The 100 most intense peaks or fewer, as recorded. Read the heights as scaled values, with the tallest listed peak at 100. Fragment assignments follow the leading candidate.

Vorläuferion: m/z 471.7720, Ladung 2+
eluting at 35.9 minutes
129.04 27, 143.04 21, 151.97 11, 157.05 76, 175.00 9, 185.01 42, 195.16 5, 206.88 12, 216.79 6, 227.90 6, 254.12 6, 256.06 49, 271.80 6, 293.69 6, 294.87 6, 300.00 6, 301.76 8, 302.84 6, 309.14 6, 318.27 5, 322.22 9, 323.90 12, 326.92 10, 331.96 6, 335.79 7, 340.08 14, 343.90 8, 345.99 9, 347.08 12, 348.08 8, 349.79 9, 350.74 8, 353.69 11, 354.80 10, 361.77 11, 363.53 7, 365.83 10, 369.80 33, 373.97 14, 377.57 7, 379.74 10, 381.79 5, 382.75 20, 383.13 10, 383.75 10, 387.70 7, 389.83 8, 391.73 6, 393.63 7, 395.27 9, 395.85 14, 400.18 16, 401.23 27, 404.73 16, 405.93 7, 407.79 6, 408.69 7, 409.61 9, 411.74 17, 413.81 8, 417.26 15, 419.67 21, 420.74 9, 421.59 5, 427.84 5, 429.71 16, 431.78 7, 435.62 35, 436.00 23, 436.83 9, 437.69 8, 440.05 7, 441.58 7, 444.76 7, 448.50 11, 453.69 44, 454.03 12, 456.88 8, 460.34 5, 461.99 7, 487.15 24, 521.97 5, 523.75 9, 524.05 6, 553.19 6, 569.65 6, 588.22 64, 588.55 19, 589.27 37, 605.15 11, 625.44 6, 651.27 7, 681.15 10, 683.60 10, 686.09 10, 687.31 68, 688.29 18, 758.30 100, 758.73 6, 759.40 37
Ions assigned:
  175.00 y(1) +R
  400.18 y(3) +PQ
  487.15 y(4) +S
  588.22 y(5) +T
  687.31 y(6) +V
  758.30 y(7) +A
  379.74 y(7)²⁺
  185.01 b(2) +AL
  256.06 b(3) +A
  383.13 y(3)-NH3
  157.05 a(2) or y(1)-H2O
  688.29 y(6) M+1
Assignment: ALAVTSPQR
Probability correct: 99%
Could also be: none found
Chemical formula: C40H71N13O13
Share of listed intensity explained: 33%
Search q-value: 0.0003
Protein: Probable extra-cytoplasmic solute receptor (H16_B0766, Q0K361)
Taxon: Cupriavidus necator
Neutral mass: 941.529 Da

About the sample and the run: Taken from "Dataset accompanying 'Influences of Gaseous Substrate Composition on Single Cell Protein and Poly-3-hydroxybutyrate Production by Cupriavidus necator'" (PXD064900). Sample organism: Cupriavidus necator H16. Peptides were produced with trypsin as the protease. Acquisition was done on Orbitrap Fusion Lumos. Fragment tolerance: 0.5 m/z.